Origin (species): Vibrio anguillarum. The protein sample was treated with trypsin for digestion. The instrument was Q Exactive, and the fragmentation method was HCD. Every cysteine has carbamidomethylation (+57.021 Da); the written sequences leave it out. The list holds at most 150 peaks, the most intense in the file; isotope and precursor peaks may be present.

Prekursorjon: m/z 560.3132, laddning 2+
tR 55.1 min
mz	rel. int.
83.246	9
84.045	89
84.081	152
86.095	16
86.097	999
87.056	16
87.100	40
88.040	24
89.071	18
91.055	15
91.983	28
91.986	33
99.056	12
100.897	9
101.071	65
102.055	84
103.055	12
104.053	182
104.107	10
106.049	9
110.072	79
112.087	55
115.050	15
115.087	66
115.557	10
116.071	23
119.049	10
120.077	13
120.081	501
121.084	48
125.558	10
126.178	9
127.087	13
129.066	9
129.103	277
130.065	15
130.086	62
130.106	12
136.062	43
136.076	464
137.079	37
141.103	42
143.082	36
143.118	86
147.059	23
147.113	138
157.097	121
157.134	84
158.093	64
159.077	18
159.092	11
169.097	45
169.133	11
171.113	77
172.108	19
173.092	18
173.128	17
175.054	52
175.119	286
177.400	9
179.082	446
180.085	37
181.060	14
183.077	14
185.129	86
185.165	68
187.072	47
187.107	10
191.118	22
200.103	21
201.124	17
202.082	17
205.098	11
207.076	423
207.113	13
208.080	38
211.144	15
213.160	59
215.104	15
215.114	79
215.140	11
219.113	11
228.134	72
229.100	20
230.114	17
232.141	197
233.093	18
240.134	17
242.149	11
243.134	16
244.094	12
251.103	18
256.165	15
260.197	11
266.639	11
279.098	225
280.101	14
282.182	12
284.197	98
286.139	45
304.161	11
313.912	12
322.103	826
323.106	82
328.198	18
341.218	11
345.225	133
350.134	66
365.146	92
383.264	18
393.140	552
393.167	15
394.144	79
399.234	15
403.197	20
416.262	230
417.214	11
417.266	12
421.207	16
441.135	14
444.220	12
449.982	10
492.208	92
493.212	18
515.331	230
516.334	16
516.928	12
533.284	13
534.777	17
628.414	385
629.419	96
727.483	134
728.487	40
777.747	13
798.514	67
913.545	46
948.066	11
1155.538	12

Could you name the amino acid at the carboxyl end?
Arginine, symbol R.

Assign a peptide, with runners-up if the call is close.
* (carb)-YDAVLVAIGR: high

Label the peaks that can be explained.
86.097,Imm-L/I
322.103,b2
393.140,b3
136.076,Imm-Y
179.082,a1
207.076,b1
628.414,y6
175.119,y1
416.262,y4
515.331,y5
232.141,y2
727.483,y7
345.225,y3
284.197,int. AVL
629.419,y6+i
365.146,a3
492.208,b4
143.118,int. AV-28
185.129,int. AI
157.134,int. AI-28
323.106,b2+i
215.114,y2-17
394.144,b3+i
171.113,int. AV
185.165,int. VL-28
798.514,y8
158.093,y1-17
213.160,int. VL
112.087,Imm-R-17
187.072,int. DA
913.545,y9
286.139,int. DAV
87.100,Imm-L/I+i
728.487,y7+i
208.080,b1+i
180.085,a1+i
137.079,Imm-Y+i
88.040,Imm-D
493.212,b4+i
328.198,y3-17
159.077,int. DA-28
383.264,int. AVLV
516.334,y5+i
399.234,y4-17
417.266,y4+i
341.218,int. VAIG
242.149,int. AIG

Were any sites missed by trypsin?
Missed sites: 0.

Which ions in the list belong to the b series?
b1, b2, b3 and b4.